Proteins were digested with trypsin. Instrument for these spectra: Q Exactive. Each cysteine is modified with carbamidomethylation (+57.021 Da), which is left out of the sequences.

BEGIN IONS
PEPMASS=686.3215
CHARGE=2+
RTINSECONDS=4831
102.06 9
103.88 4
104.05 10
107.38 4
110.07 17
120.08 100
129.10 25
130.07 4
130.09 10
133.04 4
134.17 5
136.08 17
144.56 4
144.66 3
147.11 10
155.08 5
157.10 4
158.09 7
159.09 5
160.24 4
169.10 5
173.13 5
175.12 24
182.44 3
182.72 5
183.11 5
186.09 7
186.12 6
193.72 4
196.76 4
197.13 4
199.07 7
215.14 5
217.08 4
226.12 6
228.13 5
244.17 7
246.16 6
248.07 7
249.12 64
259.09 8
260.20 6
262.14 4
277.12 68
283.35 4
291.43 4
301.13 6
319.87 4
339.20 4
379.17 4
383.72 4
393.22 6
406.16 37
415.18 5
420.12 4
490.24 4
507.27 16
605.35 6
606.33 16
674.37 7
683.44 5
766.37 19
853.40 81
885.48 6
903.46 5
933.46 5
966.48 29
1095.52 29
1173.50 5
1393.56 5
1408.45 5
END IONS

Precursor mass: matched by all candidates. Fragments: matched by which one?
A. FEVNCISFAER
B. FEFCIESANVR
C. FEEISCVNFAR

Choice C (FEEISCVNFAR).

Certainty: near certain
Assignments:
y1	175.12
y2	246.16
y3	393.22
y4	507.27
y5	606.33
y6	766.37
y7	853.40
y8	966.48
y9	1095.52
b2	277.12
b3	406.16
y1-NH3	158.09
y4-NH3	490.24
a2	249.12
int. SC	248.07
int. EE	259.09
imm. E	102.06
imm. F	120.08
imm. C(cam)	133.04